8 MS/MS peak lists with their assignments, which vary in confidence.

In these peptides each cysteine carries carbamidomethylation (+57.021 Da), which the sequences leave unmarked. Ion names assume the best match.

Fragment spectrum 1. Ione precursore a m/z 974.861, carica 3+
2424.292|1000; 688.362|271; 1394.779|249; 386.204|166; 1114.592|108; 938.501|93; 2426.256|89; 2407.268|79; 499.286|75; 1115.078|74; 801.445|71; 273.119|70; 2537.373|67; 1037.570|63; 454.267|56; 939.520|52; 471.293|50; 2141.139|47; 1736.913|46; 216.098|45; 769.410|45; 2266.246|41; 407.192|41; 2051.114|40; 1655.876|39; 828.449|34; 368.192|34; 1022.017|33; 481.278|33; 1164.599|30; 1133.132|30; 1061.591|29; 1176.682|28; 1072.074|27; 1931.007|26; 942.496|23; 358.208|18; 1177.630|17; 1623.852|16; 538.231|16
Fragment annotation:
* 216.098 = internal SQ
* 273.119 = internal GSQ
* 358.208 = a4
* 368.192 = b4-H2O
* 386.204 = b4
* 471.293 = a5
* 481.278 = b5-H2O
* 499.286 = b5
* 688.362 = y6
* 801.445 = y7
* 828.449 = y14++
* 938.501 = y8
* 942.496 = y16++
* 1037.570 = y9
* 1114.592 = y20++
* 1394.779 = y12
* 1655.876 = y14
* 2141.139 = y19
* 2407.268 = y22-NH3
* 2424.292 = y22
* 2537.373 = y23
Best hit: IGSQLPVSGSILDNFPFLVHLPISESR, 0.90
Theoretical neutral mass: 2921.5651 Da | Backbone bonds with an ion: 11 of 26

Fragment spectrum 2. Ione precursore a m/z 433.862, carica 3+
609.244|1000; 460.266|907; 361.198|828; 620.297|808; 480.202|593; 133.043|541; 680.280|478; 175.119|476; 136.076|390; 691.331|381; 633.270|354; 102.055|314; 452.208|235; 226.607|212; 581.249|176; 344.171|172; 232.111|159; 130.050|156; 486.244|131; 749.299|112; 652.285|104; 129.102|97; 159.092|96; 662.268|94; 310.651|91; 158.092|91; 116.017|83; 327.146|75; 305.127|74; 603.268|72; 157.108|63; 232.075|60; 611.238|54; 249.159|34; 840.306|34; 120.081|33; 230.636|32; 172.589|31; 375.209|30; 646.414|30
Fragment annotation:
* 102.055 = imm. E
* 133.043 = imm. C(cam)
* 136.076 = imm. Y
* 157.108 = y1-H2O
* 158.092 = y1-NH3
* 159.092 = imm. W
* 172.589 = y2-NH3++
* 175.119 = y1
* 230.636 = y3++
* 232.075 = internal AC
* 305.127 = b4++
* 310.651 = y4++
* 344.171 = y2-NH3
* 361.198 = y2
* 452.208 = a3
* 460.266 = y3
* 480.202 = b3
* 581.249 = a4
* 603.268 = y4-NH3
* 609.244 = b4
* 620.297 = y4
* 652.285 = a5
* 662.268 = b5-H2O
* 680.280 = b5
* 691.331 = y5
* 840.306 = b6
Best hit: RCYEACVWR, 0.99
Theoretical neutral mass: 1298.5648 Da | Backbone bonds with an ion: 6 of 8

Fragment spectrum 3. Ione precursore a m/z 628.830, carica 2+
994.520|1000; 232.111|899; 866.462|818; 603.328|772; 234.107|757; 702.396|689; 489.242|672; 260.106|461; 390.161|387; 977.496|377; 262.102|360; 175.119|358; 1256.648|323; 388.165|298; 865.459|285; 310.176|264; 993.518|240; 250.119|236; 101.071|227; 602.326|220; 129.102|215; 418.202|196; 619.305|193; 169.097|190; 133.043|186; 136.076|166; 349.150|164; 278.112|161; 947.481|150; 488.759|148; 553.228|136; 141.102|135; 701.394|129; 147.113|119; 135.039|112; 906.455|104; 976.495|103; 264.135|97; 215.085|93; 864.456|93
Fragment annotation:
* 129.102 = y1-H2O
* 136.076 = imm. Y
* 147.113 = y1
* 169.097 = b2-NH3
* 310.176 = y2
* 947.481 = b9
* 1256.648 = prec
Best hit: KGVVGLDYDYK, 0.60

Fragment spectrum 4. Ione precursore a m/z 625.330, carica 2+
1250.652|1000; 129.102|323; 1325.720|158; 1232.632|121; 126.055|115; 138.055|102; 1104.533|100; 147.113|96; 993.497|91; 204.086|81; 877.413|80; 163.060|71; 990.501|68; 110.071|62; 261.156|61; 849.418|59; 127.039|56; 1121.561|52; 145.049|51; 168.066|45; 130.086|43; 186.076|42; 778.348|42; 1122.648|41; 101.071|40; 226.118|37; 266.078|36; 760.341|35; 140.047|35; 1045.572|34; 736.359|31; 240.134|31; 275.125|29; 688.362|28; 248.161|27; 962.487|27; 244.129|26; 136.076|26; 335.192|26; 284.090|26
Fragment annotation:
* 101.071 = imm. Q
* 129.102 = y1-H2O
* 130.086 = y1-NH3
* 147.113 = y1
* 240.134 = b2-NH3
* 248.161 = y2
* 335.192 = y3
* 736.359 = y7
* 993.497 = y10
* 1104.533 = y11-NH3
* 1121.561 = y11
Best hit: KQGSLSGAWSTK, 0.90
Theoretical neutral mass: 1248.6463 Da | Backbone bonds with an ion: 6 of 11

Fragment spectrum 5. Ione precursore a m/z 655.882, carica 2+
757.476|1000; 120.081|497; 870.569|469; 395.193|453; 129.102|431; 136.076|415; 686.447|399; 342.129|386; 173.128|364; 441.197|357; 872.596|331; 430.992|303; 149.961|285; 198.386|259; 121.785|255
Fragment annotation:
* 129.102 = y1-H2O
* 342.129 = b3
* 441.197 = b4
* 686.447 = y6
* 757.476 = y7
* 870.569 = y8
Best hit: [-17.0265]-QETVIAEILLAK, 0.90
Theoretical neutral mass: 1309.7493 Da | Backbone bonds with an ion: 4 of 11

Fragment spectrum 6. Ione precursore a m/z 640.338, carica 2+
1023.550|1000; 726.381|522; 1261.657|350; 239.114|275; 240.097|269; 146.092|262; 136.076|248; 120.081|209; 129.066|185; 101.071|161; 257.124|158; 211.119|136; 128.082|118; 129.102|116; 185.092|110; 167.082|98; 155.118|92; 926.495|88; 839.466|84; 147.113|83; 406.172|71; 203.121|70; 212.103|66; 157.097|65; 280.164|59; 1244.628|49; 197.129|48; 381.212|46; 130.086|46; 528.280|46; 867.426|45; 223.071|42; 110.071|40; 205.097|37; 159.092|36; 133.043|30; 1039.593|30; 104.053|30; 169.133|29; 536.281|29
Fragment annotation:
* 101.071 = a1
* 120.081 = imm. F
* 129.102 = y1-H2O
* 130.086 = y1-NH3
* 147.113 = y1
* 157.097 = internal PS-CO
* 167.082 = internal PS-H2O
* 185.092 = internal PS
* 239.114 = b2-H2O
* 240.097 = b2-NH3
* 257.124 = b2
* 381.212 = y3
* 528.280 = y4
* 536.281 = b5-H2O
* 726.381 = y6
* 839.466 = y7
* 926.495 = y8
* 1023.550 = y9
Best hit: QQPSLPTFSFK, 0.99
Theoretical neutral mass: 1278.6608 Da | Backbone bonds with an ion: 7 of 10

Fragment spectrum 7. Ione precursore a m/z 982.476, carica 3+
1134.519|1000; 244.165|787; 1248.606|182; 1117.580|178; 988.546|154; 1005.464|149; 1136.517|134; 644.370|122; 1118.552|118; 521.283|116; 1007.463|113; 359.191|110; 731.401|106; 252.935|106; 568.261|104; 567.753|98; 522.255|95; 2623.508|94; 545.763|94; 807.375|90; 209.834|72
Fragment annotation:
* 244.165 = y2
* 359.191 = y3
* 522.255 = y4
* 568.261 = y10++
* 807.375 = y7
* 1005.464 = b9
* 1007.463 = y9
* 1134.519 = b10
* 1248.606 = y11
Best hit: LPCLYDTAAELSSYILQAELGDYDPK, 0.90
Theoretical neutral mass: 2944.4052 Da | Backbone bonds with an ion: 9 of 25

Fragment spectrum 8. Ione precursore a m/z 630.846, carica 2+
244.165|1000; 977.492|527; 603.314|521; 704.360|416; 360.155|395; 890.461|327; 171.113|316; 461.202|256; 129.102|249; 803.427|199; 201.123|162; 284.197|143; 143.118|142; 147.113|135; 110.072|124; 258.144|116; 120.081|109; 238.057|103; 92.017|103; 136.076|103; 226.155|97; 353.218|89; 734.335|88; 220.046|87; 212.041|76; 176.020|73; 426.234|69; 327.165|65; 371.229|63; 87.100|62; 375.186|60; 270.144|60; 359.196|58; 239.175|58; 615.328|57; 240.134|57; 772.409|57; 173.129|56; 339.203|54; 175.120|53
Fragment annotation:
* 120.081 = imm. F
* 129.102 = y1-H2O
* 143.118 = a2
* 147.113 = y1
* 171.113 = b2
* 173.129 = internal LS-CO
* 201.123 = internal LS
* 226.155 = y2-H2O
* 240.134 = internal GLS-H2O
* 244.165 = y2
* 258.144 = internal GLS
* 284.197 = b3
* 353.218 = b4-H2O
* 359.196 = y3
* 360.155 = internal PFD
* 371.229 = b4
* 375.186 = internal SSVT
* 461.202 = internal TPFD
* 603.314 = y5
* 704.360 = y6
* 803.427 = y7
* 890.461 = y8
* 977.492 = y9
Best hit: LGLSSVTPFDPK, 0.99
Theoretical neutral mass: 1259.6762 Da | Backbone bonds with an ion: 9 of 11

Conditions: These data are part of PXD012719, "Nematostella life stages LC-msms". Sampled organism(s): Nematostella vectensis. The digest was prepared with trypsin. Source instrument: Q Exactive. Charge deconvolution was applied to those fragments whose charge was readable.